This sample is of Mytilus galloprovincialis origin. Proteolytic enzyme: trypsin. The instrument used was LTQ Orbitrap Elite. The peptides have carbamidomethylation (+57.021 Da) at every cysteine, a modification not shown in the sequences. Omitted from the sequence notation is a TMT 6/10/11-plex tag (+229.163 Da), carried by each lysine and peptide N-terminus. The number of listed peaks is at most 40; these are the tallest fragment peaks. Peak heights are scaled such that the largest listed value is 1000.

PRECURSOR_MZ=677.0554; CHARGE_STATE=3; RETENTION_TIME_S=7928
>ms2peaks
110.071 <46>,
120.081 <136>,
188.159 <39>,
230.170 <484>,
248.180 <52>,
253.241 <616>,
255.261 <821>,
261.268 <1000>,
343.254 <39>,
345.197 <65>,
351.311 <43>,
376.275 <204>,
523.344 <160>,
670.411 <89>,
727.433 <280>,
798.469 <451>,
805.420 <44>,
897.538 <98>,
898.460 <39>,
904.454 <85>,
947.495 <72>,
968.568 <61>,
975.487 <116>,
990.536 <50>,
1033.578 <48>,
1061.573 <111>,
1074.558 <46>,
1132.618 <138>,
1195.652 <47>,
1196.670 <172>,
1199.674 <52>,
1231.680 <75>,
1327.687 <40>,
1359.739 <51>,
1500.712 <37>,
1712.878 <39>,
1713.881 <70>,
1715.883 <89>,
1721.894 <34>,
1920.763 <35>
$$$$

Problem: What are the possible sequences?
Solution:
1. DKCGAAAVAGFFK, probability 0.99

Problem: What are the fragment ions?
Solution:
ion	m/z
y1	376.275
y2	523.344
y3	670.411
y4	727.433
y5	798.469
y6	897.538
y7	968.568
y11	1327.687
b1	345.197
b5	990.536
b6	1061.573
b7	1132.618
b8	1231.680
b10	1359.739
a6	1033.578
imm F	120.081
whole tag	230.170